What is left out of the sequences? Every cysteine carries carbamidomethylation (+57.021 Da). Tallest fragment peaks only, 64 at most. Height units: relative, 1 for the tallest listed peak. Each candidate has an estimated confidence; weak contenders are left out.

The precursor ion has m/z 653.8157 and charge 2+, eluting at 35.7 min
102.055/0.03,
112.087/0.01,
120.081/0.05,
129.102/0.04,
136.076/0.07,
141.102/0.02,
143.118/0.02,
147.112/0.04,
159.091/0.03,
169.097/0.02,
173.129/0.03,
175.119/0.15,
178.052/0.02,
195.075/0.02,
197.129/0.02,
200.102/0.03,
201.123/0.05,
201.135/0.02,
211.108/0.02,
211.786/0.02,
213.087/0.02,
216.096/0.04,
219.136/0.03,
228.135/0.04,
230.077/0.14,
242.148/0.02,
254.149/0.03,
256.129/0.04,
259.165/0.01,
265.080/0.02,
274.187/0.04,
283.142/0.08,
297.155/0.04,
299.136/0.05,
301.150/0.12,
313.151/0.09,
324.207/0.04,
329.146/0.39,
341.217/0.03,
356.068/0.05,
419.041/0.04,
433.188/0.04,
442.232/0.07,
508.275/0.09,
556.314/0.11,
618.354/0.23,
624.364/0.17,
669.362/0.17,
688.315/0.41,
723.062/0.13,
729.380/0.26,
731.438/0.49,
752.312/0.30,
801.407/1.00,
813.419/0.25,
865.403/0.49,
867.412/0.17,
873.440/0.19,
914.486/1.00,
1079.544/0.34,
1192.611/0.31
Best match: [Formyl]-SNVIINCVGM[Oxidation]R (0.90)
Mods: formylation on the N-terminus and oxidation on M10
Chemical formula: C52H91N17O18S2
Theoretical neutral mass: 1305.6169 Da
Precursor mass error: -0.1 ppm
Matched intensity: 52%
Precursor neutral mass: 1305.617 Da
Ion assignments:
y1 +R	175.119
y6	752.312
y7 +I	865.403
b2 +[Formyl]-SN	230.077
b3 +V	329.146
b4 +I	442.232
b6 +IN	669.362
y6-CH4SO	688.315
y7-CH4SO	801.407
y8-CH4SO	914.486
a3	301.150
IIN internal	341.217
imm(R-NH3)	112.087

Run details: Sample organism: Chlamydomonas reinhardtii. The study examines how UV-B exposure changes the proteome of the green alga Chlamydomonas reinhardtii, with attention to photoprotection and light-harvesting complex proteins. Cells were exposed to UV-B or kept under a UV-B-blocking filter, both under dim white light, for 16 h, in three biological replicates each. Experimental condition: material: cells, membrane-enriched pellet; treatment: UV-B; time: 16 h; medium: High Salt Medium. enzyme=trypsin. Instrument = Q Exactive HF.